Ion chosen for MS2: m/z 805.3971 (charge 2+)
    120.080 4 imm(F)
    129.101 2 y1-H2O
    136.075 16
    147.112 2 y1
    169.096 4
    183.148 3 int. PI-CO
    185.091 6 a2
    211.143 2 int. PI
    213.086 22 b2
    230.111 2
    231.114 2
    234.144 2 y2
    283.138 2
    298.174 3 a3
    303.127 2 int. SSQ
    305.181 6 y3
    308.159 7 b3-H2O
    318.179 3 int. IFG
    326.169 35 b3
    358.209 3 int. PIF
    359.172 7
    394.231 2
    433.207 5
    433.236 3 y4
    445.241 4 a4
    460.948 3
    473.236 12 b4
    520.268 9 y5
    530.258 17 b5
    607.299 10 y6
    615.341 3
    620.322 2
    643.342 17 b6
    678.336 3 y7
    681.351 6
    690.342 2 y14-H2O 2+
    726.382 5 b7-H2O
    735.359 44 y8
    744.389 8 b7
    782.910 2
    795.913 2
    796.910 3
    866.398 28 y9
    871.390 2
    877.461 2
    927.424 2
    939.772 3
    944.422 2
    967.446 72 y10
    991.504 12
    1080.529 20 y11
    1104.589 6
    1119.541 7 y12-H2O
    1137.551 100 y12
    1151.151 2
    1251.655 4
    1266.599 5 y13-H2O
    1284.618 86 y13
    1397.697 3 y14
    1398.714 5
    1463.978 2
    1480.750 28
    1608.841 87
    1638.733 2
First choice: DPIFGLTMGASSQASK (prob. 0.99)
Error: -1.3 ppm
Share of listed intensity explained: 72%
Bonds covered: 14 of 15
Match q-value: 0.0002
Neutral mass: 1608.780 Da

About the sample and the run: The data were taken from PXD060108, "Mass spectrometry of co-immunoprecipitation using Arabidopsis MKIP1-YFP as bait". Taxon: Arabidopsis thaliana. Conditions of this sample: strain: Col-0; extract: anti-YFP co-immunoprecipitate. The peptides result from digestion with trypsin. The mass spectrometer used for acquisition was Q Exactive. Fragments with a clear isotope pattern were recalculated as singly charged ions.